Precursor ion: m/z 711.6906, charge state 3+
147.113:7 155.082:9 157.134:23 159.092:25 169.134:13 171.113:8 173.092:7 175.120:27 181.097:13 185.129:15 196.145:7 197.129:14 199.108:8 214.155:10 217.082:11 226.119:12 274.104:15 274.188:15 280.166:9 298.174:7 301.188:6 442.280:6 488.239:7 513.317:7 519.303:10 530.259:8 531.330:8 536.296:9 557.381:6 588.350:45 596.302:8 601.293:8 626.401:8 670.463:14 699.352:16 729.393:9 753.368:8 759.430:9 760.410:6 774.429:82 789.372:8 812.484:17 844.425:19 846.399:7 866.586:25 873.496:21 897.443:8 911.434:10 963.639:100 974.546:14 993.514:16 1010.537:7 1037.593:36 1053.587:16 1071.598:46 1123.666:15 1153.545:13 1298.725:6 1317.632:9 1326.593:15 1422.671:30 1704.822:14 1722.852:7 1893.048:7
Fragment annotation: a2 (157.134) | imm W (159.092) | y1 (175.120) | b2 (185.129) | internal ADS (274.104) | y5-H2O (513.317) | y5 (531.330) | y6 (588.350) | y7 (774.429) | y8 (873.496) | y9 (974.546) | y10-H2O (1053.587) | y10 (1071.598)
Match: ALTDAADSPGYPTVWGTAALR [fairly high]
PTMs: none | Formula: C95H145N25O31 | Calculated monoisotopic mass: 2132.0538 Da | Mass error: -1.8 ppm | Matched intensity: 34% | Bond coverage: 8 of 20

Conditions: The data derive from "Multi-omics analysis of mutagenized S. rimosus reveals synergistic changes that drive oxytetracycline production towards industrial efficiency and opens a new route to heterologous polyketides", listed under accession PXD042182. The sample was sourced from Streptomyces rimosus subsp. rimosus. Sample conditions: material: cells. The digest was prepared with trypsin. Instrument = Q Exactive HF. Note that fragments of known charge are reported as if singly charged.